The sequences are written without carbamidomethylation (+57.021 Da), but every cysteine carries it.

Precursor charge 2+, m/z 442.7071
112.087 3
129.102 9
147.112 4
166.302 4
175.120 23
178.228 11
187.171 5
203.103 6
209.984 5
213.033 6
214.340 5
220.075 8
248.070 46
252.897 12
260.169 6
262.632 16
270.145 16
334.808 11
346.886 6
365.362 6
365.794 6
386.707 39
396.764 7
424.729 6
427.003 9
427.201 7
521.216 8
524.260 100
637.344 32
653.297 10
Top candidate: SCLPHDR (98%)
Precursor error: +2.9 ppm
Bond coverage: 4 of 6
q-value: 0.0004
Residues the ladder does not order: S1-C2, H5-D6
Peak assignments: 112.087 imm. R-NH3, 175.120 y1, 220.075 a2, 248.070 b2, 262.632 y4(2+), 427.201 y3, 524.260 y4, 637.344 y5

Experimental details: The digest was prepared with trypsin. Fragmentation was carried out by HCD, with Orbitrap Fusion Lumos as the instrument.